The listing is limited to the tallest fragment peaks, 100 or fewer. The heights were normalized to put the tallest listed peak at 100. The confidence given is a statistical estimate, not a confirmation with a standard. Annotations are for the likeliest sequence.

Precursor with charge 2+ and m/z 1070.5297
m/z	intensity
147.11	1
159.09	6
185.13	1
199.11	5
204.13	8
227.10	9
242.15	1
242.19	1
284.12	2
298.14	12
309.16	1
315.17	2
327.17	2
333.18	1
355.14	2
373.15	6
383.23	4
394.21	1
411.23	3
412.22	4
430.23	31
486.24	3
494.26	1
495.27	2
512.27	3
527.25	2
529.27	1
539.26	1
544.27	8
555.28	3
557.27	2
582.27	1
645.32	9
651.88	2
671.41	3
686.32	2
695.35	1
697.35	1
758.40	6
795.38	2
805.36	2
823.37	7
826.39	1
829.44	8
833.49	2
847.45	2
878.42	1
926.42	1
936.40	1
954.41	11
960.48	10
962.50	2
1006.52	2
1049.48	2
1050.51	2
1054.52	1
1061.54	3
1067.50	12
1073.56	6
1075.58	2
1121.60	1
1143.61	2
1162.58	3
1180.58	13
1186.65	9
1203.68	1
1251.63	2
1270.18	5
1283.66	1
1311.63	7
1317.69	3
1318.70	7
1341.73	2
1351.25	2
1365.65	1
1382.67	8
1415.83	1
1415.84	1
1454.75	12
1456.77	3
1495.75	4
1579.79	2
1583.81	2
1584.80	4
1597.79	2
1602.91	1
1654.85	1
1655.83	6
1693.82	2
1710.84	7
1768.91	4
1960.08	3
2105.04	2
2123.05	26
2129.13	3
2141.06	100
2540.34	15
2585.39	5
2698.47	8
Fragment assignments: {"y1": 147.11, "y2": 204.13, "y3": 333.18, "y4": 430.23, "y5": 544.27, "y6": 645.32, "y7": 758.40, "y8": 829.44, "y9": 960.48, "y10": 1073.56, "y11": 1186.65, "y12": 1317.69, "y13": 1454.75, "y14": 1583.81, "y15": 1654.85, "b3": 373.15, "b4": 486.24, "b5": 557.27, "b6": 686.32, "b7": 823.37, "b8": 954.41, "b9": 1067.50, "b10": 1180.58, "b11": 1311.63, "b12": 1382.67, "b13": 1495.75, "b15": 1710.84, "y3-18": 315.17, "y4-18": 412.22, "y5-17": 527.25, "b3-18": 355.14, "b5-18": 539.26, "b7-18": 805.36, "b8-18": 936.40, "b9-18": 1049.48, "b10-18": 1162.58, "b15-17": 1693.82, "a5": 529.27, "a7": 795.38, "a8": 926.42, "precursor-18^2+": 1061.54, "int LA": 185.13, "int PE-28": 199.11, "int PE": 227.10, "int PEG": 284.12, "int HMLI": 495.27, "W immonium": 159.09}
Candidate peptides:
- EGWLAEHMLIMALTNPEGK (prob. 99%)
Mass error: -2.1 ppm
Matched intensity: 49%
Backbone bonds with an ion: 16 of 18
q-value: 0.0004
Source protein: phosphoenolpyruvate carboxykinase (GTP) (NEMVEDRAFT_v1g103590, A7S418)
Neutral mass: 2139.045 Da

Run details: Sample origin: Nematostella vectensis. enzyme=trypsin. The instrument in this experiment was Q Exactive. Where isotope peaks gave a fragment's charge, it was converted to its singly charged m/z.